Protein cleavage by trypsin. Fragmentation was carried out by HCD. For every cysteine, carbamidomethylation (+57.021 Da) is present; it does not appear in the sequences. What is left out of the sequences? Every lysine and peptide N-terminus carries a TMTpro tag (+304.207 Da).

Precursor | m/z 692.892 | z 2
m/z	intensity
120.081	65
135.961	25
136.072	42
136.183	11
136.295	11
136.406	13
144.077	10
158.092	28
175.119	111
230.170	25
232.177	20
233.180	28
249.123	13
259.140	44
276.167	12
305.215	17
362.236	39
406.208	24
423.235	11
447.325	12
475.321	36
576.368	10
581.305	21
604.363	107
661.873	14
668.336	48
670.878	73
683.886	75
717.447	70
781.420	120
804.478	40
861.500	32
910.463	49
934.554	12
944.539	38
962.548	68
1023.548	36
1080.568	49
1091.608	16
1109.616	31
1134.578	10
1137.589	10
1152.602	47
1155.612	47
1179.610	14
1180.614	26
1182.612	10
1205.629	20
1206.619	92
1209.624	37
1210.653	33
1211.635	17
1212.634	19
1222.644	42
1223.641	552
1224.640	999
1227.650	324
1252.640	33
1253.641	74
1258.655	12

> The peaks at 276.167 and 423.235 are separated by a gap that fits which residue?
For a gap of 147.068, the match is phenylalanine (F), with residue mass 147.068.

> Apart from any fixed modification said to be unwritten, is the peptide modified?
No.

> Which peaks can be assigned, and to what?
F immonium (120.081); y1-NH3 (158.092); y1 (175.119); y2-NH3 (259.140); y2 (276.167); whole tag (305.215); b1 (362.236); y3-NH3 (406.208); y3 (423.235); a2 (447.325); b2 (475.321); a3 (576.368); y5 (581.305); b3 (604.363); y6 (668.336); prec-H2O 2+ (683.886); b4 (717.447); y7 (781.420); b5 (804.478); b6 (861.500); y8 (910.463); a7 (934.554); b7-H2O (944.539); b7 (962.548); y9 (1023.548); b8-H2O (1091.608); b8 (1109.616); b9 (1210.653)

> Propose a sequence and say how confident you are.
GLEISGTFTR (prob. 0.99)

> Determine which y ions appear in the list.
y1, y2, y3, y5, y6, y7, y8 and y9.

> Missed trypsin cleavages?
It has none.